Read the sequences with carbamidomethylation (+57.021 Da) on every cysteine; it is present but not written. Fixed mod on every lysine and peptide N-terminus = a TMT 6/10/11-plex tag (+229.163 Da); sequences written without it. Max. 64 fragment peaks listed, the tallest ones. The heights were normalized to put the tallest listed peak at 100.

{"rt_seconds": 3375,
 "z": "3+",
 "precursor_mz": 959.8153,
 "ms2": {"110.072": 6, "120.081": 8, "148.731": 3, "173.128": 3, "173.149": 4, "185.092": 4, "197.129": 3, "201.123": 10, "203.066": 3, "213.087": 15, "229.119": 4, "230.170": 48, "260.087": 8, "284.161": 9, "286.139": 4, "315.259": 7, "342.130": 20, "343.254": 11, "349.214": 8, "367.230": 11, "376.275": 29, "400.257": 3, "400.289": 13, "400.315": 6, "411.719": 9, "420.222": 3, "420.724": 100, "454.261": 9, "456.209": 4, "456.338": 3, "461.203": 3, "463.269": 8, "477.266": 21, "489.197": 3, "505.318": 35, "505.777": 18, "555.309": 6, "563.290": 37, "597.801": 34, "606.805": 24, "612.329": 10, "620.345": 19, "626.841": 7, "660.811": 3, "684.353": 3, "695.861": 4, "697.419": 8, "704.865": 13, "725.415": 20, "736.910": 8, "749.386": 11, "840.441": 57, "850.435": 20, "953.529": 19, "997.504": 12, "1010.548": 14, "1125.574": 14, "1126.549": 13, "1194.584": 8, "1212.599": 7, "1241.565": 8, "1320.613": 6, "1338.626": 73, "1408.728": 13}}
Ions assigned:
| m/z | ion |
|---|---|
| 376.275 | y1 +K |
| 505.318 | y2 +E |
| 620.345 | y3 +D |
| 749.386 | y4 +E |
| 850.435 | y5 +T |
| 997.504 | y6 +F |
| 1126.549 | y7 +E |
| 1241.565 | y8 +D |
| 1338.626 | y9 +P |
| 367.230 | b1 +H |
| 454.261 | b2 +S |
| 555.309 | b3 +T |
| 612.329 | b4 +G |
| 725.415 | b5 +I |
| 840.441 | b6 +D |
| 420.724 | b6++ |
| 953.529 | b7 +I |
| 477.266 | b7++ |
| 1010.548 | b8 +G |
| 505.777 | b8++ |
| 1125.574 | b9 +D |
| 563.290 | b9++ |
| 1212.599 | b10 +S |
| 606.805 | b10++ |
| 1320.613 | y9-H2O |
| 660.811 | y9-H2O++ |
| 411.719 | b6-H2O++ |
| 1194.584 | b10-H2O |
| 597.801 | b10-H2O++ |
| 1408.728 | b12-H2O |
| 704.865 | b12-H2O++ |
| 697.419 | a5 |
| 173.128 | int SL-CO |
| 185.092 | int PD-CO |
| 201.123 | int SL |
| 203.066 | int DS |
| 213.087 | int PD |
| 229.119 | int ID |
| 260.087 | int GDS |
| 286.139 | int GID |
| 342.130 | int PDE |
| 489.197 | int PDEF |
| 110.072 | immonium H |
| 120.081 | immonium F |
| 230.170 | cleaved tag |
Match: HSTGIDIGDSLTIPDEFTEDEK
Est. probability: 0.99
Monoisotopic mass: 2876.4333 Da
Mass error: -3.2 ppm
Intensity explained: 88%
Cleavages seen: 19 of 21
Precursor neutral mass: 2876.424 Da
Residues the ladder does not order: L11-I13

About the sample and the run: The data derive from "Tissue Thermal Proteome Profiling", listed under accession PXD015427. The specimen is from Rattus norvegicus. Digestion: trypsin. Measured on Q Exactive (HCD).